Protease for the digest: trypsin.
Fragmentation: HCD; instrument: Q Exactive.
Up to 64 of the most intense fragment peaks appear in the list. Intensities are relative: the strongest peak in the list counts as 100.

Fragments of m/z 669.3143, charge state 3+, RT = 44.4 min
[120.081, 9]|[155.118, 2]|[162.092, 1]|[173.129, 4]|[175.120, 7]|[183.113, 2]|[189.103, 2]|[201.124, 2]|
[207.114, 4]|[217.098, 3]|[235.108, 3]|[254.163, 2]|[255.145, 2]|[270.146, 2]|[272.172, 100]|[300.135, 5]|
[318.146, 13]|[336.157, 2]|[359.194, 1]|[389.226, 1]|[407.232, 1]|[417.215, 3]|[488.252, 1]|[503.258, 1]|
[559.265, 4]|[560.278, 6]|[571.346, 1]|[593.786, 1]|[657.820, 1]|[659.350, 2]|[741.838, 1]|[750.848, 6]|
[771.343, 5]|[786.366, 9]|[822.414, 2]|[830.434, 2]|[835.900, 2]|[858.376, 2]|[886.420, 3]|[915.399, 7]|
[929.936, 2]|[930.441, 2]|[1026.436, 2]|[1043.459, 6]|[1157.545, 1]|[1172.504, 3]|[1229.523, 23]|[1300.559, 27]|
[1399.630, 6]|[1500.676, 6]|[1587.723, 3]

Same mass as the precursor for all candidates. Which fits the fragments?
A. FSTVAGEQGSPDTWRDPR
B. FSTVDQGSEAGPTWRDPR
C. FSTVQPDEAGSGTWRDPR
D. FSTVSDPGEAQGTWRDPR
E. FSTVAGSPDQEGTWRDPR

Candidate A: FSTVAGEQGSPDTWRDPR.

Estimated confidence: 99%
Marked peaks: F immonium 120.08, int(TV-CO) 173.13, y1 175.12, int(TV-H2O) 183.11, int(TV) 201.12, a2 207.11, b2-H2O 217.10, b2 235.11, y2-H2O 254.16, y2-NH3 255.15, y2 272.17, b3-H2O 318.15, b3 336.16, int(STVA) 359.19, b4-H2O 417.22, b5-H2O 488.25, int(DTWR) 559.27, y10(2+) 593.79, y11(2+) 657.82, y13-H2O(2+) 741.84, y13(2+) 750.85, int(PDTWRD) 771.34, y14(2+) 786.37, y6 830.43, y15(2+) 835.90, y16(2+) 886.42, y17(2+) 929.94, y17(2+) 13C 930.44, y13 1500.68